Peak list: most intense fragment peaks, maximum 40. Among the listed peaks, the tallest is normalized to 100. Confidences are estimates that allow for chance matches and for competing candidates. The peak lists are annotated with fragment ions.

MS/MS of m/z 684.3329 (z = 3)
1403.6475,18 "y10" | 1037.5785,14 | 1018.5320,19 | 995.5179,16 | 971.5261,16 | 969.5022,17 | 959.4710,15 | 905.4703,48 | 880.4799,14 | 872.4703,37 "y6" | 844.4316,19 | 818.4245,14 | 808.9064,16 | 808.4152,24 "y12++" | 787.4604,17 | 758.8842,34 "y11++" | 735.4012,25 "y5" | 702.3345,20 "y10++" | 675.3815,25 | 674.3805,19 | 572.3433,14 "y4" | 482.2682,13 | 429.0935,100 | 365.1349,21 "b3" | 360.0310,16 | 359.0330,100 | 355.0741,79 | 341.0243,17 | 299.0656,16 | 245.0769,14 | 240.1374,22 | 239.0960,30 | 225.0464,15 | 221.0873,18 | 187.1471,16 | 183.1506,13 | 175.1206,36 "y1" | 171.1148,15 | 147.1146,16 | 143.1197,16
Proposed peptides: {"FGC[+57.0215]AVIEDTWHYFLHR": 0.90}
Modifications: carbamidomethylation on C3
Chemical formula: C96H131N25O24S
Theoretical neutral mass: 2049.9520 Da
Intensity explained: 23%
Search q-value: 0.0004
Precursor neutral mass: 2049.977 Da
Order taken from the database: F1-C3, E7-W10, F13-H15

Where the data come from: Organism of origin: Homo sapiens. Experimental condition: strain: HK-2; material: cells. Proteolysis: trypsin. Run on Q Exactive, fragmented with HCD.